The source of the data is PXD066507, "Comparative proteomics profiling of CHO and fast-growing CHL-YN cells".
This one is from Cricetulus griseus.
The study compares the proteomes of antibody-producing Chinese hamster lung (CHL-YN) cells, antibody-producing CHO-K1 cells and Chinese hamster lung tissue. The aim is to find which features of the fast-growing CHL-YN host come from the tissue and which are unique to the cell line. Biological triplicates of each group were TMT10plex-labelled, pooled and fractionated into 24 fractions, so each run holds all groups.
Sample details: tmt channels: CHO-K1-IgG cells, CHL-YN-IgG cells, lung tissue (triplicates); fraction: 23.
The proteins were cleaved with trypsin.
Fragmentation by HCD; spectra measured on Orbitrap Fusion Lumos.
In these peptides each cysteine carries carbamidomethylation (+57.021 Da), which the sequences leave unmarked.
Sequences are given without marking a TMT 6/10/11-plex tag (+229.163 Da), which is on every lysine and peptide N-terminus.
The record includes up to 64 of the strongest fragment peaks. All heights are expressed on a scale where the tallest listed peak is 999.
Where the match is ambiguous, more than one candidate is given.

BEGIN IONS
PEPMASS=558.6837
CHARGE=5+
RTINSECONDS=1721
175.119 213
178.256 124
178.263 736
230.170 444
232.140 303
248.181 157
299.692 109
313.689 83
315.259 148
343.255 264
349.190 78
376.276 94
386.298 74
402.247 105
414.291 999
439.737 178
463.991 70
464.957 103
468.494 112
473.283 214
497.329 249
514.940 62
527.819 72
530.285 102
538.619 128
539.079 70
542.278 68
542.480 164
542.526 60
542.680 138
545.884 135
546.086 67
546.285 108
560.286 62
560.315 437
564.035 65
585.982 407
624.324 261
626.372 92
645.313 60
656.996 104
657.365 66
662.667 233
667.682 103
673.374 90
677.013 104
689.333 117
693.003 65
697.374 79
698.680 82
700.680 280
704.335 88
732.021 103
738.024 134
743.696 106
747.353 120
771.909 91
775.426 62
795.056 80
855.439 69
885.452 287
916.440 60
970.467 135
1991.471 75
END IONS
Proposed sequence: IAM[+15.9949]ENDDGRTEEEKHSAVQR (confidence 99%)
Chemical formula: C108[13C]8H191N33[15N]2O42S | Precursor error: +0.2 ppm | Bond coverage: 14 of 19 | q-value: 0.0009 | Order taken from the database: G8-R9, T10-E13, V18-Q19
Fragment ions:
y1: 175.12
y3: 402.25
y4: 473.28
y5: 560.32
y6: 697.37
y6++: 349.19
y7++: 527.82
y11++: 771.91
y11+++: 514.94
y13+++: 585.98
y14+++: 624.32
y15+++: 662.67
y16+++: 700.68
y17+++: 743.70
b1: 343.26
b2: 414.29
b3-CH4SO: 497.33
b4-CH4SO: 626.37
b6-CH4SO: 855.44
b7-CH4SO: 970.47
a1: 315.26
a2: 386.30
p-CH4SO^5: 545.88
tag ion: 230.17
p-CH4SO^5 isotope: 546.09
p-CH4SO^5 2nd isotope: 546.29